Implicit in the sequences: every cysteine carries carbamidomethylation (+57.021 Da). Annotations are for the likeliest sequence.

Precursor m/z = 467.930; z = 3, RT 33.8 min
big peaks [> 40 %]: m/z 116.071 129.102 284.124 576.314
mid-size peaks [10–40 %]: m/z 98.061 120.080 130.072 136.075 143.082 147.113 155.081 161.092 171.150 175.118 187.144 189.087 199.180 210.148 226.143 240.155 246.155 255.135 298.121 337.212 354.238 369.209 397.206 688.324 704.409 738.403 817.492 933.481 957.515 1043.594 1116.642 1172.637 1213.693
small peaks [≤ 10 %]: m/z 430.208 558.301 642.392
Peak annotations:
imm. F 120.080
y1-18 129.102
y1 147.113
a2 161.092
b2 189.087
int(PGE) 284.124
int(PGEI) 397.206
int(PGQF) 430.208
y5 576.314
y6 704.409
y7 817.492
y10 1116.642
y11 1213.693
Match: STPGEIIKPGQFK - 99%
Mods: none; Monoisotopic mass: 1400.7664 Da; Matched intensity: 42%; Precursor neutral mass: 1400.768 Da; Residues whose order the peaks leave open: S1-T2, G4-I6, P9-F12

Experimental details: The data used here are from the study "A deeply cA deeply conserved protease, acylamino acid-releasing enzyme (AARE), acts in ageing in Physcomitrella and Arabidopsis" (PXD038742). Conditions of this sample: organism: Physcomitrella patens. Protein cleavage by trypsin. Instrument for these spectra: Q Exactive.